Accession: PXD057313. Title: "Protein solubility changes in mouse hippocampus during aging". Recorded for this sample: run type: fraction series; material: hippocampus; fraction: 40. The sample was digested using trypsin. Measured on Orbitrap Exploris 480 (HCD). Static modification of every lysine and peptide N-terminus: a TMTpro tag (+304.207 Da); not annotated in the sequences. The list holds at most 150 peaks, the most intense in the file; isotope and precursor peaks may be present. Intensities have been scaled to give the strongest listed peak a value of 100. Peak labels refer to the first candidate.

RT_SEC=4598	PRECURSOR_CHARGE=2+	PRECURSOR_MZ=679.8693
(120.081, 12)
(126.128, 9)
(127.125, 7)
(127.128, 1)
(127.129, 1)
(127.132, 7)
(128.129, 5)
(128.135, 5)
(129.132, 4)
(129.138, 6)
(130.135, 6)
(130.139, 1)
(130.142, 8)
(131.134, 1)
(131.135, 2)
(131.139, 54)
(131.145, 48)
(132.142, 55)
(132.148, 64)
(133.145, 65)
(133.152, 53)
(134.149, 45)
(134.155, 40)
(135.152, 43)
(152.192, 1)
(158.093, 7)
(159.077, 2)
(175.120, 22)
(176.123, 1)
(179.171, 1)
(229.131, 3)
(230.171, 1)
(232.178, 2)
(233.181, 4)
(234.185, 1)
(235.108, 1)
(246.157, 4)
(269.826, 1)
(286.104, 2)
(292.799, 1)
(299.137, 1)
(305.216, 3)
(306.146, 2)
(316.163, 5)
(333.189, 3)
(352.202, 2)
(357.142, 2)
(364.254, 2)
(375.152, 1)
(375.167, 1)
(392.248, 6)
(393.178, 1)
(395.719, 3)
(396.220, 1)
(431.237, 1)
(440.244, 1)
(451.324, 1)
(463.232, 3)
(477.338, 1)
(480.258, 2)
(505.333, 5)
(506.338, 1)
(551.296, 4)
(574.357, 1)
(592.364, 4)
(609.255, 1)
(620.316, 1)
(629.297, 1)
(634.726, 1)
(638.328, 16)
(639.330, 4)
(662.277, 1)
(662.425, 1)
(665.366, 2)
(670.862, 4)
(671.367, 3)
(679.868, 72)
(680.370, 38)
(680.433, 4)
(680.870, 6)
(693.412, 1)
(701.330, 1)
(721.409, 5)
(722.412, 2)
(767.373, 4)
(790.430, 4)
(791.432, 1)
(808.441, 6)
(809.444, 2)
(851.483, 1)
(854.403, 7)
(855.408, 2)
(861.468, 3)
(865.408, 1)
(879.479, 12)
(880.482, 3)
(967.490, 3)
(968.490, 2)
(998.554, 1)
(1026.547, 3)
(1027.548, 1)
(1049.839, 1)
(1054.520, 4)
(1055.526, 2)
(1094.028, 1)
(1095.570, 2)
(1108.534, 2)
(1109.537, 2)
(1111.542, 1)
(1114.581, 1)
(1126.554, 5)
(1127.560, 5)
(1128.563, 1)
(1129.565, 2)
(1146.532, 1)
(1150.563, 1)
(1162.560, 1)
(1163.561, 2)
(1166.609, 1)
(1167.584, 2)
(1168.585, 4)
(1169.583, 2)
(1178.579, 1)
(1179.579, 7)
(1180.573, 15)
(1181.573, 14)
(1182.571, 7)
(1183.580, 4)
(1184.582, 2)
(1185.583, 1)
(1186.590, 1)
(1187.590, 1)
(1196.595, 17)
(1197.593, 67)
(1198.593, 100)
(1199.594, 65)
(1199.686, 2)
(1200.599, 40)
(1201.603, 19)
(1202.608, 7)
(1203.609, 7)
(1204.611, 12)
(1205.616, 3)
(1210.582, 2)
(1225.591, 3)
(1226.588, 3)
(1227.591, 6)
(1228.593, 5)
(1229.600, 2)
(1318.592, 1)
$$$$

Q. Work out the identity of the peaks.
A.
120.081 immonium F
126.128 tag reporter
127.125 tag reporter
127.128 tag reporter
127.129 tag reporter
127.132 tag reporter
128.129 tag reporter
128.135 tag reporter
129.132 tag reporter
129.138 tag reporter
130.135 tag reporter
130.139 tag reporter
130.142 tag reporter
131.134 tag reporter
131.135 tag reporter
131.139 tag reporter
131.145 tag reporter
132.142 tag reporter
132.148 tag reporter
133.145 tag reporter
133.152 tag reporter
134.149 tag reporter
134.155 tag reporter
135.152 tag reporter
158.093 y1-NH3
175.120 y1
176.123 y1+i
229.131 y2-NH3
246.157 y2
305.216 cleaved tag
306.146 internal-SAF
316.163 y3-NH3
333.189 y3
364.254 a1
375.152 internal-SESA
392.248 b1
393.178 internal-SAFS
463.232 y4-NH3
477.338 a2
480.258 y4
505.333 b2
506.338 b2+i
551.296 y5
574.357 b3-H2O
592.364 b3
620.316 y6-H2O
638.328 y6
639.330 y6+i
670.862 precursor-H2O^2
671.367 precursor-H2O^2+i
679.868 precursor^2
680.370 precursor^2+i
680.870 precursor^2+2i
693.412 a4
721.409 b4
722.412 b4+i
767.373 y7
790.430 b5-H2O
791.432 b5-H2O+i
808.441 b5
809.444 b5+i
851.483 a6
854.403 y8
855.408 y8+i
861.468 b6-H2O
879.479 b6
880.482 b6+i
967.490 y9
968.490 y9+i
998.554 a7
1026.547 b7
1027.548 b7+i
1095.570 b8-H2O
1166.609 b9-H2O

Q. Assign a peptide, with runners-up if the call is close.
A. {"SISESAFSAR": 0.99}

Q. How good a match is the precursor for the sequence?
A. Calc. m/z 679.8654, error +5.7 ppm.